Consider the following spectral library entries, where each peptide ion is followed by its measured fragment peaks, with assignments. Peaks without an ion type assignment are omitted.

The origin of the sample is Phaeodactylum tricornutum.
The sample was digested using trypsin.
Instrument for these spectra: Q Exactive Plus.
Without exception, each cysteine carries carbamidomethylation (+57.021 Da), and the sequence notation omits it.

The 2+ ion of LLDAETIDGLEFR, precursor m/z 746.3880
159.076(10%) "int. DA-CO"
171.112(5%) "int. GL"
175.118(28%) "y1"
187.071(14%) "int. DA"
197.128(14%) "int. TI-H2O"
199.180(100%) "a2"
201.086(6%) "int. AE"
201.122(21%) "int. LD-CO"
213.086(7%) "int. ET-H2O"
215.138(34%) "int. TI"
227.174(39%) "b2"
229.117(16%) "int. LD"
231.096(9%) "int. ET"
243.133(21%) "int. LE"
300.154(11%) "int. LDA"
316.112(15%) "int. DAE"
322.186(26%) "y2"
342.201(44%) "b3"
413.239(8%) "b4"
417.161(5%) "int. DAET"
429.194(11%) "int. LDAE"
451.228(11%) "y3"
621.333(84%) "y5"
625.318(8%) "b6-H2O"
736.359(57%) "y6"
849.443(38%) "y7"
950.490(80%) "y8"
1061.523(10%) "y9-H2O"
1079.532(45%) "y9"
1150.568(34%) "y10"
1247.587(11%) "y11-H2O"
1265.597(89%) "y11"
1378.682(7%) "y12"
Assignment confidence: very high, 99%

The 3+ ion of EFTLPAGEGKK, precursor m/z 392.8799
84.045(25%) "E-H2O immonium"
84.081(37%) "K-NH3 immonium"
86.097(83%) "L/I immonium"
101.071(10%) "int. AG-CO"
102.055(11%) "a1"
120.081(100%) "F immonium"
129.065(5%) "int. AG"
129.102(49%) "y1-H2O"
130.086(13%) "y1-NH3"
141.102(19%) "int. PA-CO"
147.112(20%) "y1"
159.076(4%) "int. GE-CO"
169.096(12%) "int. PA"
186.123(17%) "int. GK"
187.070(3%) "int. GE"
187.144(49%) "int. TL-CO"
197.128(6%) "int. TL-H2O"
215.138(10%) "int. TL"
226.118(5%) "int. PAG"
249.122(17%) "a2"
259.107(7%) "b2-H2O"
275.208(3%) "y2"
277.116(3%) "b2"
332.228(8%) "y3"
334.689(5%) "y7-H2O++"
343.694(44%) "y7++"
355.160(6%) "int. PAGE"
360.154(9%) "b3-H2O"
372.187(6%) "int. GEGK"
461.268(3%) "y4"
518.292(23%) "y5"
540.273(5%) "int. PAGEGK"
571.314(3%) "y6-H2O"
589.328(23%) "y6"
686.381(27%) "y7"
Assignment confidence: very high, 99%

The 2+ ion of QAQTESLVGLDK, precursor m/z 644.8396
101.071(68%) "a1"
102.055(11%) "E immonium"
129.102(45%) "y1-H2O"
130.086(18%) "y1-NH3"
143.117(9%) "int. GL-CO"
147.112(40%) "y1"
171.112(7%) "int. GL"
172.107(37%) "a2"
182.092(43%) "b2-H2O"
183.076(29%) "b2-NH3"
200.102(37%) "b2"
201.122(7%) "int. SL"
213.086(14%) "int. TE-H2O"
217.081(7%) "int. ES"
231.097(6%) "int. TE"
244.128(11%) "y2-H2O"
262.139(60%) "y2"
286.138(8%) "int. GLD"
310.149(16%) "b3-H2O"
311.133(39%) "b3-NH3"
328.160(14%) "b3"
375.223(15%) "y3"
385.207(11%) "int. VGLD"
412.180(14%) "b4-NH3"
432.244(100%) "y4"
531.312(47%) "y5"
536.287(11%) "y10-H2O++"
540.237(7%) "b5-H2O"
635.834(49%) "precursor-H2O++"
731.428(56%) "y7"
740.355(14%) "b7-H2O"
839.416(9%) "b8-H2O"
842.462(7%) "y8-H2O"
860.467(29%) "y8"
896.441(12%) "b9-H2O"
961.516(49%) "y9"
1072.547(18%) "y10-NH3"
1089.574(14%) "y10"
1160.609(8%) "y11"
Assignment confidence: very high, 99%

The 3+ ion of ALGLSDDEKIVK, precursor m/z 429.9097
102.055(3%) "E immonium"
129.102(35%) "y1-H2O"
130.086(16%) "y1-NH3"
147.113(24%) "y1"
157.134(100%) "a2"
185.128(20%) "b2"
240.134(7%) "int. GLS-H2O"
242.150(5%) "b3"
246.181(9%) "y2"
258.144(6%) "int. GLS"
299.699(3%) "y5-H2O++"
318.093(6%) "int. SDD"
359.265(5%) "y3"
366.218(3%) "y6++"
373.172(3%) "int. DEK"
447.135(9%) "int. SDDE"
467.248(13%) "y8++"
486.254(3%) "int. DEKI"
487.360(5%) "y4"
552.302(4%) "y10++"
616.402(6%) "y5"
731.427(8%) "y6"
846.455(7%) "y7"
933.487(24%) "y8"
Assignment confidence: very high, 99%

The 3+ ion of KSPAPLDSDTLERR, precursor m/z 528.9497
112.086(11%) "R-NH3 immonium"
157.096(10%) "b3++"
158.092(12%) "y1-NH3"
175.118(88%) "y1"
198.122(19%) "b2-H2O"
216.133(14%) "b2"
326.169(15%) "int. PLD"
331.219(14%) "y2"
337.699(18%) "y5++"
438.728(33%) "y7++"
496.240(5%) "y8++"
496.746(6%) "y8++ isotope"
552.785(5%) "y9++"
592.798(15%) "y10-NH3++"
601.310(100%) "y10++"
636.826(28%) "y11++"
674.389(19%) "y5"
685.354(73%) "y12++"
728.871(31%) "y13++"
Assignment confidence: very high, 99%